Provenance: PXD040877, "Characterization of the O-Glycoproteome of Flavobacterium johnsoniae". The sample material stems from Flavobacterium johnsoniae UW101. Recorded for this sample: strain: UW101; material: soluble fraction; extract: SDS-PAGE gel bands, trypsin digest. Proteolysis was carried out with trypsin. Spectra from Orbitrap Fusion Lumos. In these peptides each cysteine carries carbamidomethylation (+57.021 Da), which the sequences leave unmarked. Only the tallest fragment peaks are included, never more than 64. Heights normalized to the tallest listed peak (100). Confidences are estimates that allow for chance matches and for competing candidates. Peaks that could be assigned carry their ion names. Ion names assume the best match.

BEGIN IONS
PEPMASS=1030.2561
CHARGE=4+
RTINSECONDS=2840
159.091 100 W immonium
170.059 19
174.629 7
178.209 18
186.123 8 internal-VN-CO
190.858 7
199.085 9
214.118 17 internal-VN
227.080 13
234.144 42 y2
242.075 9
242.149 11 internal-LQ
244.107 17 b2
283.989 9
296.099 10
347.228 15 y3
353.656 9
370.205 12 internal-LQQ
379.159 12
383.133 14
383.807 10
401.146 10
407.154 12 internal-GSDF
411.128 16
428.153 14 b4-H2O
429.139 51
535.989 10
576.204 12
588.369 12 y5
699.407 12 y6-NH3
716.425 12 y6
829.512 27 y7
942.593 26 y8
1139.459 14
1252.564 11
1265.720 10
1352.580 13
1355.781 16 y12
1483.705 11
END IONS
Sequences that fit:
1) WGSDFVNVGQQGHINSDSDLKYWEEGQVILQQLISK (0.60)
Measured neutral mass: 4116.995 Da